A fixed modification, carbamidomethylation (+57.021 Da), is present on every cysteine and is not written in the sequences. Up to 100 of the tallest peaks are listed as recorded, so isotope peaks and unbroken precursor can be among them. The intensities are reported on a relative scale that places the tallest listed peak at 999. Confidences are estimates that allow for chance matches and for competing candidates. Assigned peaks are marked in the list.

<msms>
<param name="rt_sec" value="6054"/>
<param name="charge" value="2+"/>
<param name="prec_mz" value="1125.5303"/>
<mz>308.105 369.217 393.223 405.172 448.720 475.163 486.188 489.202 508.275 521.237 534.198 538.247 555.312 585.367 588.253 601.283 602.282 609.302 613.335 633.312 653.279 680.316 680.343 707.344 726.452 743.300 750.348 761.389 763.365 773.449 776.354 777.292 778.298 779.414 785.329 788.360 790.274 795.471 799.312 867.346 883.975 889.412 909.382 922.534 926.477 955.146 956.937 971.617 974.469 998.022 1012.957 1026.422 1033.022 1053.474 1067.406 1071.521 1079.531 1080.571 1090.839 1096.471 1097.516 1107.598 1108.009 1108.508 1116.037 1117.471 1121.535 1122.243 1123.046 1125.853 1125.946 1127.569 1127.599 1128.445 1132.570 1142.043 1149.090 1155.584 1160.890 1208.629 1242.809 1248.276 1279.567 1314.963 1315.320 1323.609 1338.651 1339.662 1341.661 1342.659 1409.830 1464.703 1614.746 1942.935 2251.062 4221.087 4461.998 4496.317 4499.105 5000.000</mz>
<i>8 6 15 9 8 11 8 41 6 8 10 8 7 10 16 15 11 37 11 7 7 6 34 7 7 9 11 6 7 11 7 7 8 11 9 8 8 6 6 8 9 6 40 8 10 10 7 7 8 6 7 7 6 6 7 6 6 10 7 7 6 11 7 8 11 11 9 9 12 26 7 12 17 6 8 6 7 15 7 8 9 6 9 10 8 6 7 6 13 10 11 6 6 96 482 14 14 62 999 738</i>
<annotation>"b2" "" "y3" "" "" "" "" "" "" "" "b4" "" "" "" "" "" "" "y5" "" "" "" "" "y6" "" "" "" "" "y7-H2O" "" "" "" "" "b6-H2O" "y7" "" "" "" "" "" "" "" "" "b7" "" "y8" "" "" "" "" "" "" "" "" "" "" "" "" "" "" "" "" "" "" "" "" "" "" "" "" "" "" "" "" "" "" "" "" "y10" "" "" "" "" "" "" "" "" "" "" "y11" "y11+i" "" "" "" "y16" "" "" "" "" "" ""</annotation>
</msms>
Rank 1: CFPEFDIWTQFVADTFAR [fairly confident, 90%]
Mods: only the fixed ones; Calculated mass: 2249.0252 Da; Precursor mass error: +9.3 ppm; Share of listed intensity explained: 9%; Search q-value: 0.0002; Order not fixed by the main ion series: C1-F2, P3-E4, F5-I7, T9-Q10, D14-T15, F16-R18

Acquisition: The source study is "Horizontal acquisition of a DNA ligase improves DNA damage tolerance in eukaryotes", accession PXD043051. The sample was taken from Adineta vaga. Recorded for this sample: material: whole animal soluble protein extract. Peptides were generated by digestion with trypsin. Acquisition was done on timsTOF Pro.